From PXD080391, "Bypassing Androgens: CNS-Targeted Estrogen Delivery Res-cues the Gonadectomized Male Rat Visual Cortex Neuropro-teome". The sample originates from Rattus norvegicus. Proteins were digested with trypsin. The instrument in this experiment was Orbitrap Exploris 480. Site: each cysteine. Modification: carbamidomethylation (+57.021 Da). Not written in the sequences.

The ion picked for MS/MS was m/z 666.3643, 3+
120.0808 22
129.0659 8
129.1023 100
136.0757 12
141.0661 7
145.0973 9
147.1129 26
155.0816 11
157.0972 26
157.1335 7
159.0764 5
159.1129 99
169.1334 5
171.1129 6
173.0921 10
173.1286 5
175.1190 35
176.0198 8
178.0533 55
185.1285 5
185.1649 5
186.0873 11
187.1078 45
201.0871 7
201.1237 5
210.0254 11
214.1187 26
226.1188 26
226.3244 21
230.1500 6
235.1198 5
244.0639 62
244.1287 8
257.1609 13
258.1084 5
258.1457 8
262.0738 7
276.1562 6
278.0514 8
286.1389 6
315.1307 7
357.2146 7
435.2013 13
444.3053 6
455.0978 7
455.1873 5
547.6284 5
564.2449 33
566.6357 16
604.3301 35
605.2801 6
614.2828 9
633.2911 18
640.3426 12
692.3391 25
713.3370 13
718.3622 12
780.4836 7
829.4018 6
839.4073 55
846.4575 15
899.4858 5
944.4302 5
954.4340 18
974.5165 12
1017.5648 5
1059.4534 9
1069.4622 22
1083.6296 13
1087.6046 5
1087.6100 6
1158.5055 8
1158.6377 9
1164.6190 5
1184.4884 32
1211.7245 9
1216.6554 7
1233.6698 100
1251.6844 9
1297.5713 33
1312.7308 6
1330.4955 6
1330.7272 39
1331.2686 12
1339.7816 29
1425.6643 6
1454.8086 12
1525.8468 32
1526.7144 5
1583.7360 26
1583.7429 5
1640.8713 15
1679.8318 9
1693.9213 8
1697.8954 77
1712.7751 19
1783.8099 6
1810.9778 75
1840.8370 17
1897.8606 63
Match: SVLGDADQKGSLVAPDRLR (99%)
Molecular formula: C84H145N27O29
Calculated mass: 1996.0702 Da
Explained intensity: 28%
Bond coverage: 10 of 18
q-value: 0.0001
Protein's organism: Rattus norvegicus
Precursor neutral mass: 1996.071 Da
Order taken from the database: S1-V2, G10-D16, R17-L18
Identified fragments:
159.1129: a(2)
175.1190: y(1)
187.1078: b(2)
258.1457: internal GSL
286.1389: internal LGD
315.1307: internal ADQ
357.2146: b(4)
444.3053: y(3)
566.6357: y(16)+++
604.3301: y(17)+++
1083.6296: y(10)
1211.7245: y(11)
1339.7816: y(12)
1454.8086: y(13)
1525.8468: y(14)
1640.8713: y(15)
1697.8954: y(16)
1810.9778: y(17)
Another precursor seems to contribute: VGGAEGTKLDDDFREMEK [z=3] - y(1) 147.1129, b(2) 157.0972, b(3) 214.1187, y(2) 276.1562, y(5) 692.3391, y(6) 839.4073, y(7) 954.4340, y(8) 1069.4622, y(9) 1184.4884, y(10) 1297.5713, y(11) 1425.6643, y(12) 1526.7144, y(13) 1583.7360, y(14) 1712.7751, y(15) 1783.8099, y(16) 1840.8370, y(17) 1897.8606